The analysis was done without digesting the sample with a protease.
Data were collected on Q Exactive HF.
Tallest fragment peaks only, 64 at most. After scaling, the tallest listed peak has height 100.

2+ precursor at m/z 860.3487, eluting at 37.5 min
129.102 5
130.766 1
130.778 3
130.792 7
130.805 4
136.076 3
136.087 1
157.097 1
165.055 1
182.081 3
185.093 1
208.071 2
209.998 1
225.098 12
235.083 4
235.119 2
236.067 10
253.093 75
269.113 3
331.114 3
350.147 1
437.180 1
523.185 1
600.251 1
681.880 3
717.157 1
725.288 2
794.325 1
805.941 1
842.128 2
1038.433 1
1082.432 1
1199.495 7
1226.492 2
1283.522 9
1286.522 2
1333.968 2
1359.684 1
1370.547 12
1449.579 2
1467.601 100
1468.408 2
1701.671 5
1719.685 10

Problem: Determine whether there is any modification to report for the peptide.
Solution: No, there is none to report.

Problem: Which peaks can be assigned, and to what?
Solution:
- y1+, 182.081
- y2+, 269.113
- y8+, 1082.432
- y10+, 1226.492
- y11+, 1283.522
- y12+, 1370.547
- y13+, 1467.601
- b2+, 253.093
- b3+, 350.147
- b4+, 437.180
- y13-H2O+, 1449.579
- y14-NH3++, 794.325
- b2-H2O+, 235.083
- a2+, 225.098
- prec+, 1719.685
- int. PS-CO, 157.097
- int. PS, 185.093
- int. HP, 235.119
- immonium Y, 136.076

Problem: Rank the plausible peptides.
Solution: DHPSGGSYRDSYESY (prob. 0.99)